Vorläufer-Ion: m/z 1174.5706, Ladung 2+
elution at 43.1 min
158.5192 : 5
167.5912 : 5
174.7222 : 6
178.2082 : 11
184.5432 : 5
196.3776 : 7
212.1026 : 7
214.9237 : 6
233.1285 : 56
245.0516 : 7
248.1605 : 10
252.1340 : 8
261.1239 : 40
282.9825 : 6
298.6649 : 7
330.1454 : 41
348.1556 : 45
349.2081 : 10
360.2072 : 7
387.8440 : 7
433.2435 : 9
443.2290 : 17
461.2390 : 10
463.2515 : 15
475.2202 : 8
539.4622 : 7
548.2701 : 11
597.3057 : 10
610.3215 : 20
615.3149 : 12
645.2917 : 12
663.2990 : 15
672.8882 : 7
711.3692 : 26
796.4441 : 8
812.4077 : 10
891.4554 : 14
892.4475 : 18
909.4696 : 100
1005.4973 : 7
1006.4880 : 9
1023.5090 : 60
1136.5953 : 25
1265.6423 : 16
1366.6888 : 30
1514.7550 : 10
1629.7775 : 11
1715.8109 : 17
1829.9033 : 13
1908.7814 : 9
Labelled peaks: {"248.1605": "y2 +TK", "349.2081": "y3 +T", "463.2515": "y4 +N", "610.3215": "y5 +F", "711.3692": "y6 +T", "812.4077": "y7 +T", "909.4696": "y8 +P", "1023.5090": "y9 +N", "1136.5953": "y10 +I", "1265.6423": "y11 +E", "1366.6888": "y12 +T", "1715.8109": "y15 +SDF", "891.4554": "y8-H2O", "892.4475": "y8-NH3", "1005.4973": "y9-H2O", "1006.4880": "y9-NH3", "252.1340": "b3-H2O", "615.3149": "b6-H2O", "212.1026": "int. NP", "233.1285": "int. PY-CO", "261.1239": "int. PY", "330.1454": "int. PYS-H2O", "348.1556": "int. PYS", "461.2390": "int. PYSL", "548.2701": "int. PYSLS", "663.2990": "int. PYSLSD"}
Ranked matches:
1. ATPYSLSDFTEINPTTFNTTK, firm, 99%
Chemical formula: C105H158N24O37
Monoisotopic mass: 2347.1220 Da
Error: +2.0 ppm
Intensity explained: 76%
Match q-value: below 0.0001
Order not shown by the fragments: A1-L6, S7-F9, T20-K21

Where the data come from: Sample from Flavobacterium johnsoniae UW101. Recorded for this sample: strain: UW101; extract: SDS-PAGE gel bands, trypsin digest. Digestion: trypsin. For these measurements the instrument was Orbitrap Fusion Lumos.